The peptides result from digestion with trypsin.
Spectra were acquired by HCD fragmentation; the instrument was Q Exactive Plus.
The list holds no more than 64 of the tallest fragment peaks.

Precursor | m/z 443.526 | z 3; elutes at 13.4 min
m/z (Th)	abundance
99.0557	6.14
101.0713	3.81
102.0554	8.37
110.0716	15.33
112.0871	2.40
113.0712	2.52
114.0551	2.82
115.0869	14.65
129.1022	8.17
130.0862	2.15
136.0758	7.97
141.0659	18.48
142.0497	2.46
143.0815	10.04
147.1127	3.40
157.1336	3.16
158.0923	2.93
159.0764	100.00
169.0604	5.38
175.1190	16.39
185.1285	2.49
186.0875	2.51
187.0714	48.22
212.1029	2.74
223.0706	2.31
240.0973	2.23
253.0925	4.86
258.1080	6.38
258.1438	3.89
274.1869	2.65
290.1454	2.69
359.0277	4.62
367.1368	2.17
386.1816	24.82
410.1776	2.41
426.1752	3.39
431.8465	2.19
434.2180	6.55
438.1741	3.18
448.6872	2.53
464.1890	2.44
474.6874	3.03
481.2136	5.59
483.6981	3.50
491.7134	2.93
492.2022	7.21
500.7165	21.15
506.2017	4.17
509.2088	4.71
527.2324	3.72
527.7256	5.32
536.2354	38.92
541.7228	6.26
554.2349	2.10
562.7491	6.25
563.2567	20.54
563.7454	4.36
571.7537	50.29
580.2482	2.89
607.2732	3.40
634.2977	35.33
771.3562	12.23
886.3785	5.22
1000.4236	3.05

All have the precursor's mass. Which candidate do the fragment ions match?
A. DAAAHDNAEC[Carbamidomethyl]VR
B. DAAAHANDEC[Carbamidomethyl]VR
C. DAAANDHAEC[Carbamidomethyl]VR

The answer is C. Matches among the b and y ions: 12 for A, 11 for B and 15 for C.

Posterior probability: 0.99
Assignments:
| m/z | ion |
|---|---|
| 102.06 | Imm-E |
| 110.07 | Imm-H |
| 112.09 | Imm-R-NH3 |
| 115.09 | internal-AA-CO |
| 143.08 | internal-AA |
| 158.09 | y(1)-NH3 |
| 159.08 | a(2) |
| 169.06 | b(2)-H2O |
| 175.12 | y(1) |
| 186.09 | internal-AN |
| 187.07 | b(2) |
| 240.10 | b(3)-H2O |
| 253.09 | internal-DH |
| 258.11 | b(3) |
| 274.19 | y(2) |
| 367.14 | internal-NDH |
| 386.18 | y(6)++ |
| 434.22 | y(3) |
| 438.17 | internal-ANDH |
| 491.71 | y(8)-H2O++ |
| 492.20 | y(8)-NH3++ |
| 500.72 | y(8)++ |
| 527.23 | y(9)-H2O++ |
| 527.73 | y(9)-NH3++ |
| 536.24 | y(9)++ |
| 562.75 | y(10)-H2O++ |
| 563.26 | y(4) |
| 571.75 | y(10)++ |
| 607.27 | y(11)++ |
| 634.30 | y(5) |
| 771.36 | y(6) |
| 886.38 | y(7) |
| 1000.42 | y(8) |